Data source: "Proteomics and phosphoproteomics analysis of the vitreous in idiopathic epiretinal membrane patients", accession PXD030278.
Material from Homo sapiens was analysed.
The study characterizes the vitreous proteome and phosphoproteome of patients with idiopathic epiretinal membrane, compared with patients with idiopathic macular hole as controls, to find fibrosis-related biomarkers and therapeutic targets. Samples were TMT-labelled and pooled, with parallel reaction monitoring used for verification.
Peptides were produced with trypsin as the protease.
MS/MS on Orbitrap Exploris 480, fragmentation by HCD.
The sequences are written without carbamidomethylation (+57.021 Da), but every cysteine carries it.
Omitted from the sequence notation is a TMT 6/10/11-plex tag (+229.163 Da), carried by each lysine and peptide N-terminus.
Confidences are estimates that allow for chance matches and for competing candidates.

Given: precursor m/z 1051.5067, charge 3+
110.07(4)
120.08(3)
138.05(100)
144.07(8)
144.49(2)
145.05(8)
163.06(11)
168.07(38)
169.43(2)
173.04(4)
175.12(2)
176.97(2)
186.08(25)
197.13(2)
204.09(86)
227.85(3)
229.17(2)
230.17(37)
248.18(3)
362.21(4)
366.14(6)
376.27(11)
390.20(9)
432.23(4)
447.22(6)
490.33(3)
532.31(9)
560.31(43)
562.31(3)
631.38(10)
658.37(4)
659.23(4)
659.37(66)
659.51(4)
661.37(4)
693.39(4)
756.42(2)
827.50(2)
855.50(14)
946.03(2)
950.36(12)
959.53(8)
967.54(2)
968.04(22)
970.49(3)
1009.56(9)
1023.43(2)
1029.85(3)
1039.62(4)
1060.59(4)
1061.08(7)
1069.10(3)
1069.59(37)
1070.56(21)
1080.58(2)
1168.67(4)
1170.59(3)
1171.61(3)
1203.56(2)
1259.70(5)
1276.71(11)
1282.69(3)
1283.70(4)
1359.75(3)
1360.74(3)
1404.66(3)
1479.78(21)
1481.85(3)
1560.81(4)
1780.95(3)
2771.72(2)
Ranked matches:
- CGLVPVLAENYN(HexNAc2Hex5)K with an M+1 precursor (fairly confident, 90%)
Theoretical neutral mass: 3150.4930 Da
Explained intensity: 74%
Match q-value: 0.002
Neutral mass: 3151.498 Da (M+1 peak)
Residues the ladder does not order: L7-A8
Marked peaks:
376.27	y1
490.33	y2
1080.58	y7
1276.71	y9
390.20	b1
447.22	b2
560.31	b3
659.37	b4
756.42	b5
855.50	b6
1039.62	b8
1168.67	b9
1282.69	b10
1259.70	y9-NH3
362.21	a1
532.31	a3
631.38	a4
827.50	a6
138.05	HexNAc fragment
144.07	HexNAc fragment
168.07	HexNAc-2H2O
186.08	HexNAc-H2O
204.09	HexNAc
366.14	HexHexNAc
968.04	Y0^2+
1069.59	Y1^2+
197.13	int(VP)
230.17	intact tag
1283.70	b10 M+1